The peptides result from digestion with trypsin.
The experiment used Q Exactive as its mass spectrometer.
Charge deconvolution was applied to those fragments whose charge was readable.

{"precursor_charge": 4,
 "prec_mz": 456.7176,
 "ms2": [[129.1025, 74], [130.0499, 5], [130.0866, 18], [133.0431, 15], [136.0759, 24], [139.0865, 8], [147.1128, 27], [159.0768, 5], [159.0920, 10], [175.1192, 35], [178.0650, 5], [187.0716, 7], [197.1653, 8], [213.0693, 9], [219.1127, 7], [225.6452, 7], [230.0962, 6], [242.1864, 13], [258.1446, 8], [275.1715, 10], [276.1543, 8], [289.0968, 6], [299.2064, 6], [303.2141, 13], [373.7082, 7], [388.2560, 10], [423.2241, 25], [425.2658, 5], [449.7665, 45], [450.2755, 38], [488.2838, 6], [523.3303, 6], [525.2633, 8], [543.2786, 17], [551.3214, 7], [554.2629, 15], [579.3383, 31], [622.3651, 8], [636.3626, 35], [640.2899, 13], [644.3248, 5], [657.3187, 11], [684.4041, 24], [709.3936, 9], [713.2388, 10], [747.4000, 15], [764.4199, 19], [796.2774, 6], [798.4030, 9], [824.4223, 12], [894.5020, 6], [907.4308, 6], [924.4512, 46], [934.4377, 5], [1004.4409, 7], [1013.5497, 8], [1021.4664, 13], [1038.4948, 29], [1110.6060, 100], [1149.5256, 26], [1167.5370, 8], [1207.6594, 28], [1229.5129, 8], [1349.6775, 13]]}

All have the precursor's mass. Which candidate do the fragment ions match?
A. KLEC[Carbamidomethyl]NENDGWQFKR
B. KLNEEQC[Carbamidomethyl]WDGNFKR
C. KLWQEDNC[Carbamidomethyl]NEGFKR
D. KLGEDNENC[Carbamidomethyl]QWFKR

Answer: D
b and y ions matched in the spectrum: 6 for A, 5 for B, 5 for C and 12 for D.

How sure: 99%
Ion assignments: {"924.4512": "y6", "175.1192": "y1", "636.3626": "y4", "1038.4948": "y7", "1149.5256": "y8-H2O", "764.4199": "y5", "543.2786": "b5", "133.0431": "imm. C(cam)", "747.4000": "y5-NH3", "242.1864": "b2", "1021.4664": "y7-NH3", "303.2141": "y2", "640.2899": "b6-NH3", "657.3187": "b6", "159.0920": "imm. W", "1167.5370": "y8", "525.2633": "b5-H2O", "225.6452": "y3^2+", "907.4308": "y6-NH3", "299.2064": "b3"}